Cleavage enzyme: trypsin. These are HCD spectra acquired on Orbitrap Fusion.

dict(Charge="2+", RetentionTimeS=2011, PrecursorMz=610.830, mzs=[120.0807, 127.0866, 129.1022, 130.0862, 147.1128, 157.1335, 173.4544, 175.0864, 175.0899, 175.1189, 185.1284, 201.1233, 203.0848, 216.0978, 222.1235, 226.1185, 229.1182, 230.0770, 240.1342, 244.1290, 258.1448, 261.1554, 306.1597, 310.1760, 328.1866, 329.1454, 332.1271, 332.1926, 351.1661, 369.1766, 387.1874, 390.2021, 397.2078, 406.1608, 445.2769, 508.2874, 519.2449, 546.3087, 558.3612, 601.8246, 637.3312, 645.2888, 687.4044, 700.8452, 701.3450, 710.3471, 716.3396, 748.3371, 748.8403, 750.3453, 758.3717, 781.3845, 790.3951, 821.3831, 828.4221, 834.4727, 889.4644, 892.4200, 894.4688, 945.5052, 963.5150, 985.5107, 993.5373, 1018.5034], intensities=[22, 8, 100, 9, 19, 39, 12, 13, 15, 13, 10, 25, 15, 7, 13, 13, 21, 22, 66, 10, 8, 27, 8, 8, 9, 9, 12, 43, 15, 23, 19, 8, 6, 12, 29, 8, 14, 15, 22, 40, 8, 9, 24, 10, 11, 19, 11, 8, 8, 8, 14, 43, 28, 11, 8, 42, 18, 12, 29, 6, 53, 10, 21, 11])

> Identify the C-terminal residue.
K = lysine.

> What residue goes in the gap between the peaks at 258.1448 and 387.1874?
The difference is 129.0426, which corresponds to glutamate (E), residue mass 129.0426.

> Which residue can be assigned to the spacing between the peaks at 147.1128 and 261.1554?
For a gap of 114.0426, the match is asparagine (N), with residue mass 114.0429.

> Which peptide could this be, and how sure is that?
EKEFEIIANK (confidence 99%)

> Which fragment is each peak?
120.0807,Imm-F
129.1022,y1-H2O
130.0862,y1-NH3
147.1128,y1
157.1335,int. IA-CO
185.1284,int. IA
240.1342,b2-H2O
244.1290,y2-NH3
258.1448,b2
261.1554,y2
332.1926,y3
369.1766,b3-H2O
387.1874,b3
390.2021,int. FEI
406.1608,int. EFE
445.2769,y4
519.2449,int. EFEI
546.3087,y9++
558.3612,y5
601.8246,prec-H2O++
645.2888,b5-H2O
687.4044,y6
758.3717,b6-H2O
834.4727,y7
889.4644,b7
945.5052,y8-H2O
963.5150,y8

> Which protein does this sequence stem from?
Serine hydroxymethyltransferase (glyA1, A0AA86ALX2, Sulfurospirillum multivorans), residues 370 to 379; the same sequence is also encoded elsewhere (other genes: 1).

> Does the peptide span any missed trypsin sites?
1, C-terminal to K2.